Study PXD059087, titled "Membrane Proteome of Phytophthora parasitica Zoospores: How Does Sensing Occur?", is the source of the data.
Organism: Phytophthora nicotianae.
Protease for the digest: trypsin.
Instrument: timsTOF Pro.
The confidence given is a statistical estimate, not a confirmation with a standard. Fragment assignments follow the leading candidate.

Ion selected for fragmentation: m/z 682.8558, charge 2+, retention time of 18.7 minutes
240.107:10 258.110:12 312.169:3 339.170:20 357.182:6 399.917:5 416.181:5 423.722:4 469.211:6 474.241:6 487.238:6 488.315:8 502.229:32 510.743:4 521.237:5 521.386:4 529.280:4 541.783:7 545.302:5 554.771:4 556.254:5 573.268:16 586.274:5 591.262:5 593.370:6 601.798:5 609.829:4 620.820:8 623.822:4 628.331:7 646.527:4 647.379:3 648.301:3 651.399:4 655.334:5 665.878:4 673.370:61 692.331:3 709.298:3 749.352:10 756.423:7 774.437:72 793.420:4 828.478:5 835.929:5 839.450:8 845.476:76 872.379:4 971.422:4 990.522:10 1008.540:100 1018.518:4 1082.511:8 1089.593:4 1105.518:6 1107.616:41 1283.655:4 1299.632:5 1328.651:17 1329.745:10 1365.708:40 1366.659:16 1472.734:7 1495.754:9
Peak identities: 488.315 = y4; 774.437 = y7 +TGQ; 845.476 = y8 +A; 1008.540 = y9 +Y; 1107.616 = y10 +V; 258.110 = b2 +EQ; 357.182 = b3 +V; 692.331 = b6 +YAT; 749.352 = b7 +G; 1105.518 = b10 +QEV; 756.423 = y7-H2O; 990.522 = y9-H2O; 1089.593 = y10-H2O; 545.302 = y10-H2O 2+; 609.829 = y11-NH3 2+; 339.170 = b3-H2O; 502.229 = b4-H2O; 573.268 = b5-H2O; 416.181 = internal TGQE
Sequences that fit:
  EQVYATGQEVLK - 99%
Molecular formula: C60H97N15O21
Bonds covered: 8 of 11
Protein's organism: Phytophthora nicotianae
Neutral mass: 1363.697 Da